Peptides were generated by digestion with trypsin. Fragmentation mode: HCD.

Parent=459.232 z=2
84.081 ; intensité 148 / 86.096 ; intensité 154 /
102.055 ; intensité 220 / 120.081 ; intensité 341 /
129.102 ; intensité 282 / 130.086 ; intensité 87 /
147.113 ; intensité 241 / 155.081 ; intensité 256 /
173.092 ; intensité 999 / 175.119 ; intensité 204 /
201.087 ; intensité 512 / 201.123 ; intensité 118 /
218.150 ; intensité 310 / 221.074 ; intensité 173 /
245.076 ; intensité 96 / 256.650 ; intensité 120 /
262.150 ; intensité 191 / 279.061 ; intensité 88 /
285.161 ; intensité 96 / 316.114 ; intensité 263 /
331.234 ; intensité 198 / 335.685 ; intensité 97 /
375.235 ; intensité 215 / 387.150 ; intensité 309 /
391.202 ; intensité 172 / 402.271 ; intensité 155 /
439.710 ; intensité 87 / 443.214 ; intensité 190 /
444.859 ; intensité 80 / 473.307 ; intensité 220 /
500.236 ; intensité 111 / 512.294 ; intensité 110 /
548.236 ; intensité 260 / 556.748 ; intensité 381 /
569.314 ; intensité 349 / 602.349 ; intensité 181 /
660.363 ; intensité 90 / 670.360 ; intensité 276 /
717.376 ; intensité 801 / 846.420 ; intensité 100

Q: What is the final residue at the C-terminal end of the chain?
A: K, that is, lysine.

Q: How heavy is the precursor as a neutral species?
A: Neutral mass: 916.449 Da; formula: (m/z − 1.00728) × 2.

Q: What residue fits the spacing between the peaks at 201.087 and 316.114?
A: The gap comes to 115.027. The residue that fits is aspartate (D), residue mass 115.027.

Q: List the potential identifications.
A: {"AEDEAALAK": "99%"}

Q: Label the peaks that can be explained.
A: 84.081 is imm(K-NH3), 86.096 is imm(L/I), 102.055 is imm(E), 129.102 is y1-H2O, 130.086 is y1-NH3, 147.113 is y1, 173.092 is a2, 201.087 is b2, 201.123 is y2-NH3, 218.150 is y2, 245.076 is ED internal, 316.114 is b3, 331.234 is y3, 387.150 is DEAA internal, 402.271 is y4, 473.307 is y5, 602.349 is y6, 717.376 is y7, 846.420 is y8

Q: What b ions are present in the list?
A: b2 and b3.